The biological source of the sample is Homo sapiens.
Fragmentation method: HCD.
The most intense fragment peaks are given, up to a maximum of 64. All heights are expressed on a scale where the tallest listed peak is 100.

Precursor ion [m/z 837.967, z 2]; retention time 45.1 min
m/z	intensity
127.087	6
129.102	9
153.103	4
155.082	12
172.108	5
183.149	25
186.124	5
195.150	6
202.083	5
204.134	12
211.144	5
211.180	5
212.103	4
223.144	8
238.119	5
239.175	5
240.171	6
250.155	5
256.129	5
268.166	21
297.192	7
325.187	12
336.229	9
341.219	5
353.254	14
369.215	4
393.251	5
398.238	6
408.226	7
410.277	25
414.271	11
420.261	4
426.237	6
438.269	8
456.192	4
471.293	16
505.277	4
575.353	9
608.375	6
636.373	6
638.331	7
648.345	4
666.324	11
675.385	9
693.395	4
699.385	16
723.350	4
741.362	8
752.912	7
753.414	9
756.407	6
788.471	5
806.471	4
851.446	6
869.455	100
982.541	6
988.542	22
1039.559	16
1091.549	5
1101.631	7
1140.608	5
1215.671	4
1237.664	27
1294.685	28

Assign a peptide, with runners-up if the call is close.
IGPLGPTGLPGPM(+15.99)GPIGK
Reliability: 0.95
Other candidates: IGPLGPTGLP(+15.99)GPMGPIGK 0.05

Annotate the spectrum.
y2 +GK = 204.134; y4 +PI = 414.271; y5 +G = 471.293; y9 = 869.455; y10 +L = 982.541; y11 +G = 1039.559; y12 +T = 1140.608; y13 +P = 1237.664; y14 +G = 1294.685; y16²⁺ +PL = 752.912; b3 +IGP = 268.166; b5 +LG = 438.269; b7 +PT = 636.373; b8 +G = 693.395; b9 +L = 806.471; y1-H2O = 129.102; y2-H2O = 186.124; b2-H2O = 153.103; b3-H2O = 250.155; b5-H2O = 420.261; b8-H2O = 675.385; b9-H2O = 788.471; a3 = 240.171; a5 = 410.277; a7 = 608.375; internal GP-CO = 127.087; internal GP = 155.082; internal PL-CO = 183.149; internal PL = 211.144; internal GPT-H2O = 238.119; internal GPT = 256.129; internal GPLG = 325.187; internal LGPT = 369.215; internal PGPM(+15.99)G = 456.192; y16²⁺ isotope = 753.414

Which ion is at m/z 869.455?
Peak at m/z 869.455, assigned y9: the last 9 residues (PGPMGPIGK), charge 1+.

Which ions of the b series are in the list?
b3, b5, b7, b8 and b9.

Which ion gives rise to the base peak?
The peak at m/z 869.455 is y9: the last 9 residues (PGPMGPIGK), charge 1+.

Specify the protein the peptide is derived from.
Complement C1q and tumor necrosis factor-related protein 9A (C1QTNF9, P0C862), residues 142 to 159 (shared; other genes: 1).